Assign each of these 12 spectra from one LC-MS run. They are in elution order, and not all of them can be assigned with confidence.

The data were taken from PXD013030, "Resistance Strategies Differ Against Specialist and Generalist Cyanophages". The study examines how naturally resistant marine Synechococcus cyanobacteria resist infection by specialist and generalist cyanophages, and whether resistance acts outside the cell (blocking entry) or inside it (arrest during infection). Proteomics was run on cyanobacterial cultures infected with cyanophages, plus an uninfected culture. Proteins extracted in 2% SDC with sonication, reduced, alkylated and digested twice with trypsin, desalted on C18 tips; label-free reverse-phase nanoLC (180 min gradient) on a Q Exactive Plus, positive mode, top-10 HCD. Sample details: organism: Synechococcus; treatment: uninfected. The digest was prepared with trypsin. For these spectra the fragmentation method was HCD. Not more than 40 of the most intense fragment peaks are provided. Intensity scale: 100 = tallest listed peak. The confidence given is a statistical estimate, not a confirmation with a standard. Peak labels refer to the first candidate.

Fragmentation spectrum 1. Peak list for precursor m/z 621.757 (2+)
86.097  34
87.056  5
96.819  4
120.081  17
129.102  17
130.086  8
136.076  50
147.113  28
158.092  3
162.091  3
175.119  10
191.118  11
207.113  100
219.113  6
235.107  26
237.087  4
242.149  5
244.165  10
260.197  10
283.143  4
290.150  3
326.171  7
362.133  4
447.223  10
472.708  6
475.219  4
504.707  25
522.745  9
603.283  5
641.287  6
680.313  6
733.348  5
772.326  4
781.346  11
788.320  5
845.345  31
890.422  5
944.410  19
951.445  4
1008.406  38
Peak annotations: 147.113 y1 | 788.320 y6 | 845.345 y7 | 1008.406 y8 | 504.707 y8²⁺ | 235.107 b2 | 129.102 y1-H2O | 130.086 y1-NH3 | 207.113 a2 | 87.056 N immonium | 120.081 F immonium | 136.076 Y immonium
Call: SFYGM(diox)NSNYK
P(correct): 40%

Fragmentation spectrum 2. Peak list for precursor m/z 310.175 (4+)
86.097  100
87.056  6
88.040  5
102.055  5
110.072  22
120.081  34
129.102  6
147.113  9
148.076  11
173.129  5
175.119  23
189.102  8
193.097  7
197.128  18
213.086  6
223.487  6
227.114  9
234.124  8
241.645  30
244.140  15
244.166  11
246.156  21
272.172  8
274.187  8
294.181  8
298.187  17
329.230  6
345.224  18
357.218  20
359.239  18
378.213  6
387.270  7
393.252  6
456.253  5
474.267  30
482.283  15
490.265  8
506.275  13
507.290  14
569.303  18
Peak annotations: 175.119 y1 | 345.224 y3 | 482.283 y4 | 241.645 y4²⁺ | 298.187 y5²⁺ | 87.056 a1 | 86.097 L/I immonium | 102.055 E immonium | 110.072 H immonium
Call: NREELIHGLR at M+1
P(correct): 65%

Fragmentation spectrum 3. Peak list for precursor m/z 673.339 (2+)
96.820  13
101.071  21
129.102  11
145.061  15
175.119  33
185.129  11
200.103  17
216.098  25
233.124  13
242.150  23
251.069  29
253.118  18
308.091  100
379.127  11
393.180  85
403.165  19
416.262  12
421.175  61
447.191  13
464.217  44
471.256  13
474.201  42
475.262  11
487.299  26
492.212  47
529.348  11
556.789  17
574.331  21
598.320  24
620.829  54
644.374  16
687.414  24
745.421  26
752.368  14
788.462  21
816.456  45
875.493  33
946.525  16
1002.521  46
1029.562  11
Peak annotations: 175.119 y1 | 416.262 y3 | 529.348 y4 | 644.374 y5 | 745.421 y6 | 816.456 y7 | 1002.521 y9 | 145.061 b2 | 216.098 b3 | 556.789 y10-H2O²⁺ | 101.071 Q immonium
Call: SGAQGQ(deam)ATDIQIR
P(correct): 95%

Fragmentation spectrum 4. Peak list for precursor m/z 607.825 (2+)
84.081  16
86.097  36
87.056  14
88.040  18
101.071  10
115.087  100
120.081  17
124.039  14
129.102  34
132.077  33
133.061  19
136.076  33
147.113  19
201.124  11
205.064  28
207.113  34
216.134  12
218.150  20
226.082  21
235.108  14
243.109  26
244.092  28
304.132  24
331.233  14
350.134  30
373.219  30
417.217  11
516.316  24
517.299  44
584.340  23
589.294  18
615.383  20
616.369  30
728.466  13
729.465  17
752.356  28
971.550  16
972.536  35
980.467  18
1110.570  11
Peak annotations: 147.113 y1 | 218.150 y2 | 331.233 y3 | 516.316 y5 | 615.383 y6 | 728.466 y7 | 972.536 y9 | 243.109 b2 | 129.102 y1-H2O | 201.124 y2-NH3 | 226.082 b2-NH3 | 980.467 b9-NH3 | 87.056 a1 | 84.081 K-NH3 immonium | 86.097 L/I immonium | 88.040 D immonium | 101.071 Q immonium
Call: NQDQ(deam)LVGQIAK
P(correct): 85%

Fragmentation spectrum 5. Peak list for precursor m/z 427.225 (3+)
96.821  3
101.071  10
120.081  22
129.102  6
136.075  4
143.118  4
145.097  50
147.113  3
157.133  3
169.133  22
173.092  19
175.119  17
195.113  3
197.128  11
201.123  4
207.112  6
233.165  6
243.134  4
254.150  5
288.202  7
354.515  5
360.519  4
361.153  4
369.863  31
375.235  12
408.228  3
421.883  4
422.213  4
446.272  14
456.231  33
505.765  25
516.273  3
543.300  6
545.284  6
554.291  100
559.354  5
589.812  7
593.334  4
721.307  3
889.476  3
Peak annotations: 175.119 y1 | 288.202 y2 | 375.235 y3 | 446.272 y4 | 559.354 y5 | 456.231 y9²⁺ | 505.765 y10²⁺ | 554.291 y11²⁺ | 369.863 y11³⁺ | 589.812 y12²⁺ | 173.092 b2 | 721.307 b8 | 545.284 y11-H2O²⁺ | 408.228 b5-H2O | 145.097 a2 | 169.133 internal PV-CO | 197.128 internal PV | 201.123 internal SL | 254.150 internal PVG
Call: TAPVGGSELASLR, carrying a sodium ion in place of a proton (+21.982 Da) at an undetermined site
P(correct): 90%

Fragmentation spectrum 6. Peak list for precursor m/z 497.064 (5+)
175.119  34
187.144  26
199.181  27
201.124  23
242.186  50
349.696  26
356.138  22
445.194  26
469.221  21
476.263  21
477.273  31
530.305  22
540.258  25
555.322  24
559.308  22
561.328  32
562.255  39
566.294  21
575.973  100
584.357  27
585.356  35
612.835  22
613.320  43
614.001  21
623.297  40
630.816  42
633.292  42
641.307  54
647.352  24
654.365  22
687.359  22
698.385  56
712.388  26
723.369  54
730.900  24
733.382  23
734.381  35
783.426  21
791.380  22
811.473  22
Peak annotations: 561.328 y5 | 698.385 y6 | 349.696 y6²⁺ | 811.473 y7 | 477.273 y9²⁺ | 555.322 y11²⁺ | 612.835 y12²⁺ | 730.900 y14²⁺ | 575.973 y17³⁺ | 647.352 y19³⁺ | 356.138 b3 | 469.221 b4 | 540.258 b5 | 641.307 b6 | 476.263 b5-CH4SO | 623.297 b6-H2O
Call: M(ox)AHLATIGAHHVN(deam)GVAALHSDLVK at M+2
P(correct): 90%

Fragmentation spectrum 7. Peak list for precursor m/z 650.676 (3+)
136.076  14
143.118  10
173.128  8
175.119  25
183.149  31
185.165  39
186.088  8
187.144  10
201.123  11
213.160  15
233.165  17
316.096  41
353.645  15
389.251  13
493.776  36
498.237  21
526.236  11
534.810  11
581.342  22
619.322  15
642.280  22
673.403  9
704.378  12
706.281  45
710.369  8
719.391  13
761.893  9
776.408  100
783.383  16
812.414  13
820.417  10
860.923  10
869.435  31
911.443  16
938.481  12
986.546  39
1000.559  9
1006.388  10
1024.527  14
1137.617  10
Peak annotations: 175.119 y1 | 783.383 y6 | 911.443 y7 | 1024.527 y8 | 1137.617 y9 | 704.378 y12²⁺ | 761.893 y13²⁺ | 812.414 y14²⁺ | 869.435 y15²⁺ | 213.160 b2 | 860.923 y15-NH3²⁺ | 185.165 a2
Call: VLNTDAQALIQSQAQH(cam)R
P(correct): 70%

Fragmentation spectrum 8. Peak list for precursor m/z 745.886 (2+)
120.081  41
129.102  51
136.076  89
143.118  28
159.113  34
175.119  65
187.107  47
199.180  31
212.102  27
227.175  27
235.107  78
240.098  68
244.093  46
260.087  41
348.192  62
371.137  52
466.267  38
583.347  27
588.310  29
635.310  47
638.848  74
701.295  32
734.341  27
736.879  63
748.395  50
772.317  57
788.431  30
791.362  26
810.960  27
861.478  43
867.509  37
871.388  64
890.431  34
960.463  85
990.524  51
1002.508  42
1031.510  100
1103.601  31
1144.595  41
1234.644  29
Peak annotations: -
Call: no peptide assigned

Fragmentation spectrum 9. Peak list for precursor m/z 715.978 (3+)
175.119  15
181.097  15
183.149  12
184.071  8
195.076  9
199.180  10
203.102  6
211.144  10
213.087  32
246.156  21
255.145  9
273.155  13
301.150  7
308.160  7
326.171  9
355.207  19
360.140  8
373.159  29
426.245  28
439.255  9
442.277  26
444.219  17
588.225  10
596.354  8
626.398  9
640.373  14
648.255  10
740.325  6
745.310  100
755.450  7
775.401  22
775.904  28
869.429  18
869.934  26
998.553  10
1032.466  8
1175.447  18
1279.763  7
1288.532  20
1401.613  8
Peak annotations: 175.119 y1 | 246.156 y2 | 181.097 y3²⁺ | 648.255 y6 | 745.310 y7 | 373.159 y7²⁺ | 1175.447 b10 | 1288.532 b11 | 1401.613 b12
Call: FSEESEAPFELIPGDDDAR with a sodium ion in place of a proton (+21.982 Da) (unlocalised)
P(correct): 40%

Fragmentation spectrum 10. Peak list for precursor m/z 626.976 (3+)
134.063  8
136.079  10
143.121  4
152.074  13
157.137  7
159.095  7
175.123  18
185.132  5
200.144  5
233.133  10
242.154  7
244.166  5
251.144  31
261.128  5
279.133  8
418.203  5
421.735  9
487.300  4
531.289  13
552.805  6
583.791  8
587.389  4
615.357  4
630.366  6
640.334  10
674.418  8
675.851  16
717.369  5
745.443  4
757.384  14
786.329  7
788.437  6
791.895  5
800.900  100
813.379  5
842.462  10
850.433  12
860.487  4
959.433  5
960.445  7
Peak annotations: 587.389 y5 | 674.418 y6 | 745.443 y7 | 860.487 y8 | 842.462 y8-H2O | 421.735 y8-H2O²⁺
Call: GLWVC(cam)GDSAADASSVLLR at M+2
P(correct): 60%

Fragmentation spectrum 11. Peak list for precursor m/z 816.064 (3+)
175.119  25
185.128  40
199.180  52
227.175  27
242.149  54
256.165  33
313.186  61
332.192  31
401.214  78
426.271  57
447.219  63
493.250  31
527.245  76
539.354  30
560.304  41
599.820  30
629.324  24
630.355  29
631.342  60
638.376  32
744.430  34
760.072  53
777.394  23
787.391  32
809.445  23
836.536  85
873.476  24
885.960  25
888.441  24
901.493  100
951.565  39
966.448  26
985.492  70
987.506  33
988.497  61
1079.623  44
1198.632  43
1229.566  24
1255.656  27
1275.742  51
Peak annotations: 175.119 y1 | 401.214 y3 | 629.324 y5 | 787.391 y7 | 888.441 y8 | 985.492 y9 | 493.250 y9²⁺ | 1229.566 y11 | 185.128 b2 | 256.165 b3 | 809.445 b8
Call: ALALDPEVM(ox)LFDEPTSALDPER at M+1
P(correct): 90%

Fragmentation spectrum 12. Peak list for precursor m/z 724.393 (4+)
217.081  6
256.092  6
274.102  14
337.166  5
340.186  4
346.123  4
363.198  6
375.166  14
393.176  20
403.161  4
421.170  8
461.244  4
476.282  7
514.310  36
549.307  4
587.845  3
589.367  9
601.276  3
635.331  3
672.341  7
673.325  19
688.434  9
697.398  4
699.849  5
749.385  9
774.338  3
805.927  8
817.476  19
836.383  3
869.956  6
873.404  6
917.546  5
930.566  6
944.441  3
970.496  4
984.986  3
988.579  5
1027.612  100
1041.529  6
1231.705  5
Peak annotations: 549.307 y9²⁺ | 635.331 y11²⁺ | 699.849 y12²⁺ | 749.385 y13²⁺ | 805.927 y14²⁺ | 869.956 y15²⁺ | 697.398 b6 | 970.496 b9 | 1041.529 b10
Call: RVQELAASDALQLVEGDLRNPDVLDR at M+2
P(correct): 90%